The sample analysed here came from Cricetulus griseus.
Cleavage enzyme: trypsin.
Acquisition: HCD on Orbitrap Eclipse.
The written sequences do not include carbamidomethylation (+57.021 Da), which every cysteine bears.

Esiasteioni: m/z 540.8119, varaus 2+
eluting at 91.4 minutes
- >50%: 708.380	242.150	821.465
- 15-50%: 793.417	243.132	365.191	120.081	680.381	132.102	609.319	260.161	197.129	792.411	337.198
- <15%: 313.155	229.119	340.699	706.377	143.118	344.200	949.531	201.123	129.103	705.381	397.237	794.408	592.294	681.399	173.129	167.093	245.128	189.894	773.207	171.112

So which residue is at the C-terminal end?
Leucine or isoleucine, written L/I.

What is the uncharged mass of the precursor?
It comes to 1079.609 Da, via (m/z − 1.00728) × 2.

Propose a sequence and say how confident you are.
AVGHPFVIQL 99%

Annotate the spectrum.
120.081: Imm-F | 132.102: y1 | 143.118: a2 | 171.112: b2 | 242.150: y2-H2O | 243.132: y2-NH3 | 245.128: int PF | 260.161: y2 | 337.198: a4 | 365.191: b4 | 609.319: b6 | 708.380: b7 | 821.465: b8 | 949.531: b9

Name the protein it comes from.
Exportin-1 (H671_1g3232, A0A061II77), residues 679 to 688; it is shared, with other genes numbering 2.

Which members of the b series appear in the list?
b2, b4, b6, b7, b8 and b9.

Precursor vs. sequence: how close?
theoretical_mz=540.8137; error=-3.3 ppm.

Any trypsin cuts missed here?
It has none.